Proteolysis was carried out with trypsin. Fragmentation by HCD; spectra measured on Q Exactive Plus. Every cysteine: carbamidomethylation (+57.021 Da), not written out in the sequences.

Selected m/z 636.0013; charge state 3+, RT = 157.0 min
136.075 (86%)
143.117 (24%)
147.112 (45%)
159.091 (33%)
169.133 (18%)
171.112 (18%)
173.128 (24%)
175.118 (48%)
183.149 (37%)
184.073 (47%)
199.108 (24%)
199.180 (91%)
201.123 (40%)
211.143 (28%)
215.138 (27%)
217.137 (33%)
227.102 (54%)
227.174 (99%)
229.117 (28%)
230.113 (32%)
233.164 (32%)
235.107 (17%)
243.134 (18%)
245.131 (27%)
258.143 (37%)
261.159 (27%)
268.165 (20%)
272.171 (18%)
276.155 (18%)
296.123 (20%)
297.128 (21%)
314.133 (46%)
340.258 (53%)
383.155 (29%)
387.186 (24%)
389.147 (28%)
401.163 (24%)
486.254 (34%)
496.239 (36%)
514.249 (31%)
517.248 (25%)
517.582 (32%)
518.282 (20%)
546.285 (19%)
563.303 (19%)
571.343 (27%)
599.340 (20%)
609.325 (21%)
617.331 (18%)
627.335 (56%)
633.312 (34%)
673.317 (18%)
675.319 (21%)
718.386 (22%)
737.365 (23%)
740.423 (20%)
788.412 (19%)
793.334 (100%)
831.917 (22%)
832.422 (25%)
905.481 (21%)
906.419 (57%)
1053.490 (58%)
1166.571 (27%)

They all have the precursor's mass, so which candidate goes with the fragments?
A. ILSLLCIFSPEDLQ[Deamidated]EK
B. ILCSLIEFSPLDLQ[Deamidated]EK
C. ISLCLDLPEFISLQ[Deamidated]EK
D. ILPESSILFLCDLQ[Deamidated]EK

(D)

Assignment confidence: 98%
Assignments: y1 +K at 147.112, y2 +E at 276.155, y4 +LQ[Deamidated] at 518.282, y5 +D at 633.312, y6 +C at 793.334, y7 +L at 906.419, y8 +F at 1053.490, y9 +L at 1166.571, b2 +IL at 227.174, b6 at 627.335, b7 +I at 740.423, y2-H2O at 258.143, y3-H2O at 387.186, b6-H2O at 609.325, a2 at 199.180, a6 at 599.340, int(PES-H2O) at 296.123, int(PES) at 314.133, int(LCD) at 389.147, int(PESS) at 401.163, int(PESSI) at 514.249